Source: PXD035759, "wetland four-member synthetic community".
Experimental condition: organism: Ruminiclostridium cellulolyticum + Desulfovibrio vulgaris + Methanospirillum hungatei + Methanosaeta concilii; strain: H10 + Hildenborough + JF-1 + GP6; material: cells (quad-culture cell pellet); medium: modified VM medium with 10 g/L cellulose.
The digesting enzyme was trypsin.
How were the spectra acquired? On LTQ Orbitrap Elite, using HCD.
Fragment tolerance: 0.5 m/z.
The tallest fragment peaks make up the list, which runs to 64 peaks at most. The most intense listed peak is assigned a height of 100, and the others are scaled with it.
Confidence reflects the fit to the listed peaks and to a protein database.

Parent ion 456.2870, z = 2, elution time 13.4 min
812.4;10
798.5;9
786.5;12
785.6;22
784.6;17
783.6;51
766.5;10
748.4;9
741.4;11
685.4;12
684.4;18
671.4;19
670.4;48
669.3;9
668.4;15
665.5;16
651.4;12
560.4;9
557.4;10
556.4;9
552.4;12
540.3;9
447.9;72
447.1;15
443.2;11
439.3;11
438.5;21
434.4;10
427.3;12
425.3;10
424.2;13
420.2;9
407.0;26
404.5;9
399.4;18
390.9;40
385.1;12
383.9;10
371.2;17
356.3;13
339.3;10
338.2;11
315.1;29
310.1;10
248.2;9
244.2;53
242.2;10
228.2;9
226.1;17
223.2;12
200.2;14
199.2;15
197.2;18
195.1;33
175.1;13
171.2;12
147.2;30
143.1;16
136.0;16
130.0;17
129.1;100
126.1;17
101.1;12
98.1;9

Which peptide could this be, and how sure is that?
KLNLQAPK (0.99)

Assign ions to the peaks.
{"y(1)": 147.2, "y(2)": 244.2, "y(3)": 315.1, "y(4)": 443.2, "y(5)": 556.4, "y(6)": 670.4, "y(7)": 783.6, "b(2)": 242.2, "b(3)": 356.3, "b(6)": 668.4, "y(1)-H2O": 129.1, "y(2)-H2O": 226.1, "y(7)-NH3": 766.5, "b(3)-H2O": 338.2, "b(6)-NH3": 651.4, "b(7)-NH3": 748.4, "a(1)": 101.1, "y(6) isotope": 671.4, "y(7) isotope": 784.6}